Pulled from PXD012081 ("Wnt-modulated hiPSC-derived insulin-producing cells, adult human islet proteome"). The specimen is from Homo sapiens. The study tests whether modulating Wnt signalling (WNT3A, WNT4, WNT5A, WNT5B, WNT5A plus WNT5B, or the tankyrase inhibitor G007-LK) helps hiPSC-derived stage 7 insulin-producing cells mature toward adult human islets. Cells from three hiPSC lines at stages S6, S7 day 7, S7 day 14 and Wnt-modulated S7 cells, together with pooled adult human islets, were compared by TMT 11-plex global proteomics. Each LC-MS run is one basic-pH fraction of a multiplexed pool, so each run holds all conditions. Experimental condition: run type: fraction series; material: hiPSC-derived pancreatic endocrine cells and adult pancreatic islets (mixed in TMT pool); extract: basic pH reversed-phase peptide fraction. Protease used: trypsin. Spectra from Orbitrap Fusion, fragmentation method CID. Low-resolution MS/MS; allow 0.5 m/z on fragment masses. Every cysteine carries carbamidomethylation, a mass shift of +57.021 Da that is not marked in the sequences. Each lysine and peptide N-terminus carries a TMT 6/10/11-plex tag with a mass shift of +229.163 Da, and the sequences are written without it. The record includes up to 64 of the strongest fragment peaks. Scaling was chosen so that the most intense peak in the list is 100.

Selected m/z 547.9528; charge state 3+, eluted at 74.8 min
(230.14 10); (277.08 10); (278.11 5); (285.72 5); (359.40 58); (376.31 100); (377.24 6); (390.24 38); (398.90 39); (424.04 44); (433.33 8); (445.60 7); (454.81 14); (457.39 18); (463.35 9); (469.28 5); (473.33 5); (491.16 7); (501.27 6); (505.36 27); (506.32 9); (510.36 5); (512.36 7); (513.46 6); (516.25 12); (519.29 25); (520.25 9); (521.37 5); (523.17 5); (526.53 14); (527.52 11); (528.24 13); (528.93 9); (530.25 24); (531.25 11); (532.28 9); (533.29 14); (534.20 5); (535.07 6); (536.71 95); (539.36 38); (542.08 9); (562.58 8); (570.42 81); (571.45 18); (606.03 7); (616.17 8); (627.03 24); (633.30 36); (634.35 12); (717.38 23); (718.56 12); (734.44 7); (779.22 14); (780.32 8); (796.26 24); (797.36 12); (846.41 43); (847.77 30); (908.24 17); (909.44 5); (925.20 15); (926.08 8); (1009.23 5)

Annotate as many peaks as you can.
{"y3 +NTR": 390.24, "y4 +E": 519.29, "y5 +N": 633.30, "y6 +Y": 796.26, "y6 2+": 398.90, "y7 2+ +E": 463.35, "y8 2+ +F": 536.71, "b2 +VQ": 457.39, "b3 +I": 570.42, "b4 +F": 717.38, "b4 2+": 359.40, "b5 +E": 846.41, "b5 2+": 424.04, "b6 2+ +Y": 505.36, "b7 2+ +N": 562.58, "b8 2+ +E": 627.03, "b10 2+ +NT": 734.44, "y4-H2O": 501.27, "parent-H2O 3+": 542.08, "y4 isotope": 520.25, "b3 isotope": 571.45, "y5 isotope": 634.35, "b4 isotope": 718.56, "y6 isotope": 797.36}

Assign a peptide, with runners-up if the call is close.
VQIFEYNENTR
Estimated probability: 99%
Other candidates: n/a